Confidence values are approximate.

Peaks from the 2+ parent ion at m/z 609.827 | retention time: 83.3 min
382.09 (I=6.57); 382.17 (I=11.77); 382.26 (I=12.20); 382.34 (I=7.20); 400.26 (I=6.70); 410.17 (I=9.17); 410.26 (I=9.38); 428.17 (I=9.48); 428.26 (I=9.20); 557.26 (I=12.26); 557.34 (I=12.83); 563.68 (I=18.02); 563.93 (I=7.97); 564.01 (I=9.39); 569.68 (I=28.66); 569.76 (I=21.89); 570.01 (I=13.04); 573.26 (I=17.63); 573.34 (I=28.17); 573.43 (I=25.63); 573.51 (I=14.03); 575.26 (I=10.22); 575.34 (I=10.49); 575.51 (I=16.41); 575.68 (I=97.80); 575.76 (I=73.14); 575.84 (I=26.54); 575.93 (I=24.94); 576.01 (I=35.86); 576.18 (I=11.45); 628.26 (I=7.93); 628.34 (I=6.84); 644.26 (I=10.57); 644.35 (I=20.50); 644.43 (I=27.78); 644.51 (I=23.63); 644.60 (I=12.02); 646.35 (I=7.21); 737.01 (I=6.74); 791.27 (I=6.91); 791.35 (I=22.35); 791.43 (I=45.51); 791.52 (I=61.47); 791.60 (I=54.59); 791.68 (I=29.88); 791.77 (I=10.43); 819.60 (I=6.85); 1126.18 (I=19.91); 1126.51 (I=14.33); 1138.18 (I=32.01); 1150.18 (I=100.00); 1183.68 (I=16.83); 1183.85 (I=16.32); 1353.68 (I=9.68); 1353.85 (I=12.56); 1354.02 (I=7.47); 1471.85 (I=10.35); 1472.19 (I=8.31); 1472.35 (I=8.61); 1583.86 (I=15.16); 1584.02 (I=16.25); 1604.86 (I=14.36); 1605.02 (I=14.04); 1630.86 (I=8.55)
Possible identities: {"EANIFAGDLLR": "60%"}
Observed mass: 1217.639 Da
Fragment ions:
  791.52 y(7)
  573.34 y(5)
  644.43 y(6)
  575.51 b(5)
  557.34 b(5)-H2O
  428.17 b(4)
  410.26 b(4)-H2O
  628.26 b(6)-H2O
  646.35 b(6)
  400.26 a(4)

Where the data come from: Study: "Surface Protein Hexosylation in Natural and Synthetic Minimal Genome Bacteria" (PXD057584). Organisms in this study: Mycoplasmoides genitalium G37 and Mycoplasma mycoides subsp. capri str. GM12. Conditions of this sample: strain: JCVI-Syn3A; material: membrane-enriched cell fraction; genotype: synthetic minimal genome; medium: SP4 medium with 3 mg/mL maltose; time: stationary phase; extract: trypsin/Lys-C digest, C18 cleanup. Proteolysis was carried out with trypsin. For these measurements the instrument was LTQ Orbitrap Velos Pro. Fragment tolerance: 0.5 m/z.